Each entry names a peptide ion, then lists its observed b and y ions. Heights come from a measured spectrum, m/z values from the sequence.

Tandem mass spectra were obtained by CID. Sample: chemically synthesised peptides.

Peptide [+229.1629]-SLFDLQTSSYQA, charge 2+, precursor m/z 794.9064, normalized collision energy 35
317.202 4 b1
381.177 16 y3
430.286 9 b2
468.209 16 y4
555.241 18 y5
577.355 33 b3
656.289 60 y6
692.382 25 b4
784.347 20 y7
805.466 49 b5
897.431 7 y8
933.524 100 b6
1012.458 9 y9
1034.572 53 b7
1121.604 75 b8
1159.527 5 y10
1208.636 58 b9
1371.699 91 b10

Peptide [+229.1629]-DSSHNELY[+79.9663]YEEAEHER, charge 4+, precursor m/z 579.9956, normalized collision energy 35
175.119 9 y1
221.114 15 y3^2
257.452 2 y6^3
285.635 5 y4^2
304.162 18 y2
321.154 25 y5^2
328.664 10 b4^2
345.197 5 b1
354.821 2 y8^3
385.685 30 b5^2
432.229 7 b2
435.831 11 y9^3
441.220 64 y3
450.206 38 b6^2
506.749 52 b7^2
519.261 10 b3
531.728 15 y8^2
554.554 23 y12^3
570.263 77 y4
600.240 7 y13^3
628.263 100 b8^2
629.251 23 y14^3
641.300 51 y5
653.243 24 y9^2
656.320 12 b4
658.262 14 y15^3
671.940 19 b14^3
709.795 81 b9^2
714.955 22 b15^3
770.363 34 b5
774.306 54 y11^2
831.328 18 y12^2
838.838 64 b11^2
874.356 25 b12^2
899.406 11 b6
938.877 11 b13^2
986.889 3 y15^2
1012.490 3 b7
1062.449 5 y8
1255.519 2 b8

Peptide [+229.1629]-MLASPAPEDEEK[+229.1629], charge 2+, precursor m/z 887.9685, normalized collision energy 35
361.211 29 b1
376.276 14 y1
474.295 39 b2
488.245 3 y6^2
505.318 13 y2
545.332 54 b3
572.290 1 y8^2
615.806 2 y9^2
632.364 70 b4
634.361 47 y3
729.417 2 b5
749.388 14 y4
800.454 29 b6
975.483 49 y6
1026.549 7 b8
1046.520 11 y7
1141.576 34 b9
1143.573 100 y8
1230.605 44 y9
1270.619 8 b10
1301.642 28 y10
1399.661 9 b11
1414.726 17 y11

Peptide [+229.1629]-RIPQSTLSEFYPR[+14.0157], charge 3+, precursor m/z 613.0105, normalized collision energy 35
189.135 10 y1
193.639 3 b1^2
250.181 2 b2^2
286.187 13 y2
298.663 5 y4^2
362.737 9 b4^2
386.271 11 b1
406.701 12 y6^2
449.251 26 y3
456.777 43 b6^2
463.243 2 y7^2
499.355 21 b2
513.766 48 y8^2
556.835 44 b8^2
596.408 100 b3
621.312 73 y10^2
669.838 7 y11^2
694.890 66 b10^2
724.467 7 b4
725.362 33 y5
726.380 13 y12^2
776.422 85 b11^2
811.499 2 b5
812.394 82 y6
824.948 25 b12^2
912.546 8 b6
925.478 24 y7
1025.630 6 b7
1026.526 14 y8
1112.662 2 b8
1113.557 10 y9
1241.705 6 b9
1338.669 5 y11
1388.774 4 b10
1551.837 1 b11

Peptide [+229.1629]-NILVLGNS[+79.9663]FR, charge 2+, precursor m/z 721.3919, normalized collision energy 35
322.187 88 y2
344.213 30 b1
457.297 53 b2
489.186 34 y3
493.247 4 y8^2
549.789 2 y9^2
570.381 51 b3
603.229 13 y4
660.250 35 y5
669.450 100 b4
773.334 37 y6
782.534 59 b5
839.555 22 b6
872.403 35 y7
953.598 42 b7
985.487 37 y8
1098.571 35 y9
1120.596 5 b8
1267.665 11 b9

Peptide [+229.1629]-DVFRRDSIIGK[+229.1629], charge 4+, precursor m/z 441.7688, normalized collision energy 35
273.694 4 y3^2
301.850 7 b5^3
340.193 59 b6^3
345.197 30 b1
369.203 17 b7^3
376.276 4 y1
391.914 2 y8^3
406.898 5 b8^3
431.266 1 y6^2
433.297 29 y2
444.266 2 b2
452.272 1 b5^2
463.600 4 b10^3
473.959 100 y10^3
509.316 2 y7^2
546.381 13 y3
553.301 2 b7^2
587.367 7 y8^2
609.843 3 b8^2
659.465 3 y4
660.901 1 y9^2
746.497 12 y5
747.435 5 b4

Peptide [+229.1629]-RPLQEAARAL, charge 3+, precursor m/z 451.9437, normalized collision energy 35
298.708 14 b3^2
362.737 29 b4^2
386.271 14 b1
427.258 86 b5^2
430.277 29 y4
462.777 57 b6^2
484.780 14 y9^2
498.295 57 b7^2
501.314 100 y5
630.357 71 y6
758.416 14 y7

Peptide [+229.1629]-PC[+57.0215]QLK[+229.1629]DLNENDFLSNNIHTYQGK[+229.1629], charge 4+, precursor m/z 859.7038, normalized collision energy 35
359.208 2 y7^3
376.276 27 y1
433.297 24 y2
464.247 4 y10^3
481.766 11 y6^2
487.254 4 b2
501.942 2 y11^3
538.309 4 y7^2
543.331 16 b5^2
561.356 29 y3
595.330 7 y8^2
600.844 56 b6^2
615.312 7 b3
627.322 2 y14^3
652.351 7 y9^2
657.386 27 b7^2
670.336 4 y15^3
695.867 9 y10^2
708.350 7 y16^3
714.408 22 b8^2
724.419 64 y4
728.396 11 b4
746.045 11 y17^3
752.409 9 y11^2
778.929 24 b9^2
784.387 13 y18^3
825.467 100 y5
835.950 18 b10^2
871.116 24 b18^3
883.457 7 y13^2
893.464 91 b11^2
903.473 7 y19^3
904.799 42 b19^3
940.479 9 y14^2
941.168 9 y20^3
959.153 11 b20^3
962.526 47 y6
966.998 47 b12^2
983.854 2 y21^3
1001.839 40 b21^3
1005.000 7 y15^2
1020.846 9 b22^3
1023.540 58 b13^2
1037.197 4 y22^3
1062.021 4 y16^2
1067.056 13 b14^2
1075.610 11 y7
1085.654 7 b5
1118.563 20 y17^2
1124.078 16 b15^2
1176.077 7 y18^2
1181.099 76 b16^2
1189.653 7 y8
1200.681 11 b6
1237.641 69 b17^2
1306.171 4 b18^2
1313.765 2 b7
1390.728 2 y10

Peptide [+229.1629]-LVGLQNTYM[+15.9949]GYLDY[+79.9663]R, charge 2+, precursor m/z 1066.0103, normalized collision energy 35
343.254 17 b1
418.149 100 y2
442.323 29 b2
499.344 17 b3
507.194 2 y7^2
533.176 13 y3
588.725 14 y8^2
612.428 29 b4
639.249 1 y9^2
646.260 15 y4
696.271 3 y10^2
740.487 35 b5
760.300 6 y11^2
809.323 11 y5
845.353 8 y13^2
854.530 32 b6
866.344 32 y6
894.887 14 y14^2
955.577 28 b7
1013.380 45 y7
1118.641 28 b8
1176.443 23 y8
1265.676 18 b9
1277.491 18 y9
1322.698 7 b10
1391.534 17 y10
1485.761 19 b11
1519.592 2 y11
1598.845 9 b12
1632.676 8 y12
1689.698 28 y13
1713.872 68 b13
1788.766 10 y14
1956.902 9 b14

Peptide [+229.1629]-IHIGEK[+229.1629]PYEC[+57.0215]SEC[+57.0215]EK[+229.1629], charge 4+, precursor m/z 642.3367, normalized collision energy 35
325.713 1 b4^2
333.178 7 y3^2
343.254 1 b1
376.276 20 y1
379.578 5 b6^3
390.234 3 b5^2
397.699 1 y4^2
441.215 2 y5^2
466.283 5 b8^3
480.313 6 b2
505.318 21 y2
509.297 12 b9^3
521.231 3 y6^2
562.641 19 b10^3
568.863 35 b6^2
585.752 12 y7^2
591.652 16 b11^3
593.397 3 b3
596.628 2 y10^3
617.390 100 b7^2
634.666 36 b12^3
658.650 3 y12^3
665.349 30 y3
667.284 2 y8^2
688.009 37 b13^3
696.344 5 y13^3
698.921 4 b8^2
715.810 11 y9^2
731.024 33 b14^3
742.031 1 y14^3
763.443 9 b9^2
779.461 2 b5
794.392 8 y4
843.458 7 b10^2
881.424 4 y5
886.974 5 b11^2
894.439 1 y10^2
951.495 15 b12^2
987.471 4 y12^2
1031.510 1 b13^2
1041.454 2 y6

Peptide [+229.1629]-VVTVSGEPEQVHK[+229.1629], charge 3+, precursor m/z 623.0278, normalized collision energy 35
257.171 14 y2^2
306.705 4 y3^2
329.239 5 b1
370.734 5 y4^2
376.276 33 y1
428.307 5 b2
435.256 1 y5^2
483.782 93 y6^2
513.335 79 y2
529.355 7 b3
576.814 3 y8^2
612.403 22 y3
628.423 10 b4
669.864 3 y10^2
715.455 10 b5
720.388 4 y11^2
740.462 6 y4
746.404 15 b12^2
769.922 9 y12^2
772.477 8 b6
869.504 3 y5
901.519 100 b7
966.557 8 y6
998.572 2 b8
1127.615 7 b9
1255.673 4 b10
1354.742 7 b11

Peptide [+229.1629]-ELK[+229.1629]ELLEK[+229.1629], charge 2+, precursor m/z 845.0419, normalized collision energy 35
359.213 15 b1
376.276 63 y1
472.297 7 b2
479.802 6 b4^2
505.318 35 y2
536.344 5 b5^2
592.886 11 b6^2
609.397 13 y6^2
618.402 33 y3
657.408 24 b7^2
665.939 100 y7^2
731.486 54 y4
829.555 37 b3
860.529 27 y5
958.597 45 b4
1071.681 38 b5
1184.766 45 b6
1217.787 21 y6
1313.808 80 b7
1330.871 24 y7

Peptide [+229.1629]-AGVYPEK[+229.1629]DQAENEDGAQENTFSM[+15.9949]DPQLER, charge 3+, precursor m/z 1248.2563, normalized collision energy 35
358.229 2 b2
457.297 8 b3
602.361 1 b7^2
620.361 8 b4
642.357 92 y5
659.874 39 b8^2
723.903 4 b9^2
757.384 2 y6
759.422 1 b10^2
823.943 12 b11^2
846.456 4 b6
880.965 8 b12^2
927.402 2 y16^2
945.486 8 b13^2
991.451 5 y8
1002.999 100 b14^2
1031.510 4 b15^2
1067.029 10 b16^2
1131.058 8 b17^2
1138.520 5 y9
1195.579 14 b18^2
1203.714 5 b7
1239.567 5 y10
1303.125 8 b20^2
1318.741 12 b8
1353.610 5 y11
1376.659 7 b21^2
1446.799 1 b9
1449.156 1 y23^2
1482.653 3 y12
1493.693 4 b23^2
1513.678 1 y24^2
1551.206 85 b24^2
1562.204 1 y25^2
1599.732 1 b25^2
1643.736 3 y26^2
1646.879 3 b11
1663.762 2 b26^2
1720.304 3 b27^2
1721.781 2 y28^2
1738.770 17 y15
1784.825 10 b28^2
1853.797 2 y16
1889.964 1 b13
1982.840 2 y17